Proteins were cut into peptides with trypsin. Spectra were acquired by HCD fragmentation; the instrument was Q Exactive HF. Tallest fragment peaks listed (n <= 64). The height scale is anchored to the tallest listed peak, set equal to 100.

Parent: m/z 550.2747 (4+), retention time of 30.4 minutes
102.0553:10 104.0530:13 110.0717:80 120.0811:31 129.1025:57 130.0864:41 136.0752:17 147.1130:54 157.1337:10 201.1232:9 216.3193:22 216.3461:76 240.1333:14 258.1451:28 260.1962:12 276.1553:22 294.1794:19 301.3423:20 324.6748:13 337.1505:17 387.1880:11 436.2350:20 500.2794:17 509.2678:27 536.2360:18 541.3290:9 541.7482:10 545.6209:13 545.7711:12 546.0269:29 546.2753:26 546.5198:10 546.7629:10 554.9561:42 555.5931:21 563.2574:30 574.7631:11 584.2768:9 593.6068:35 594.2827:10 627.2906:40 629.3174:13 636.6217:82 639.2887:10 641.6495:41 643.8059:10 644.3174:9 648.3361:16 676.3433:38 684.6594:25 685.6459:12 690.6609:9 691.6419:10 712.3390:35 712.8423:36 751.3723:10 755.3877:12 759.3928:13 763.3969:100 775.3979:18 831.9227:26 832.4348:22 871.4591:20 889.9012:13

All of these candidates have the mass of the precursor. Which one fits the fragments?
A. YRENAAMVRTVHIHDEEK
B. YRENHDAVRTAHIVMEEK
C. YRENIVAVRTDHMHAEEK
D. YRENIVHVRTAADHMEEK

D, peptide YRENIVHVRTAADHMEEK.

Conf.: 99%
Peak assignments:
* 147.1130 = y_1
* 276.1553 = y_2
* 536.2360 = y_4
* 337.1505 = y_5^2+
* 594.2827 = y_10^2+
* 643.8059 = y_11^2+
* 712.3390 = y_12^2+
* 563.2574 = b_4
* 676.3433 = b_5
* 775.3979 = b_6
* 763.3969 = b_13^2+
* 509.2678 = b_13^3+
* 831.9227 = b_14^2+
* 554.9561 = b_14^3+
* 641.6495 = b_16^3+
* 684.6594 = b_17^3+
* 129.1025 = y_1-H2O
* 130.0864 = y_1-NH3
* 258.1451 = y_2-H2O
* 387.1880 = y_3-H2O
* 545.7711 = precursor-H2O^4+
* 546.0269 = precursor-NH3^4+
* 102.0553 = imm E
* 104.0530 = imm M
* 110.0717 = imm H
* 136.0752 = imm Y
* 546.2753 = precursor-NH3^4+ M+1
* 712.8423 = y_12^2+ M+1